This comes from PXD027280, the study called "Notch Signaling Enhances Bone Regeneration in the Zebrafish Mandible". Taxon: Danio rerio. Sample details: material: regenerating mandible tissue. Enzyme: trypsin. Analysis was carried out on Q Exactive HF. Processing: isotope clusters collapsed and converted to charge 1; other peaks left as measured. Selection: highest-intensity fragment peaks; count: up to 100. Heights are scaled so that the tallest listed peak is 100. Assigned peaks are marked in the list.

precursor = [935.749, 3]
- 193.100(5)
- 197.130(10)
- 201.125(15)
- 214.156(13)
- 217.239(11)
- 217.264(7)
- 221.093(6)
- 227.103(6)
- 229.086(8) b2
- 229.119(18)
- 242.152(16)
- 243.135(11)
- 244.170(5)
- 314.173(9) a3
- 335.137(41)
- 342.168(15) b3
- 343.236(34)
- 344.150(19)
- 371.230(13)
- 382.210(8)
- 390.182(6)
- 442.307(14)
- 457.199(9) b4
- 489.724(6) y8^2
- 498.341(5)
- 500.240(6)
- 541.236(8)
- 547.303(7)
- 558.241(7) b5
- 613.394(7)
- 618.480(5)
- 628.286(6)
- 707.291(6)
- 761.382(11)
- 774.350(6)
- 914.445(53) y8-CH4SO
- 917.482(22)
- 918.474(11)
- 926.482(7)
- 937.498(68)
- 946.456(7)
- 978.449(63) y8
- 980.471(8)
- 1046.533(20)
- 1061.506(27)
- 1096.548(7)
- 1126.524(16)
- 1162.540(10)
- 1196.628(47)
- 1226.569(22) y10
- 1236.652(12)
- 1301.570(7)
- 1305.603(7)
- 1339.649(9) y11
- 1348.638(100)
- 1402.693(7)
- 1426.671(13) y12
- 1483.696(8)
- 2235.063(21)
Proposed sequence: (ac)-ADLDTDFTSGDAGASLTFPM(ox)QC(cam)SALR
Conf.: probable
Elemental formula: C117H181N31O45S2 | Calculated mass: 2804.2269 Da | Backbone bonds with an ion: 8 of 25 | Observed mass: 2804.225 Da | Order taken from the database: A1-D2, D6-A14, T17-F18, P19-R26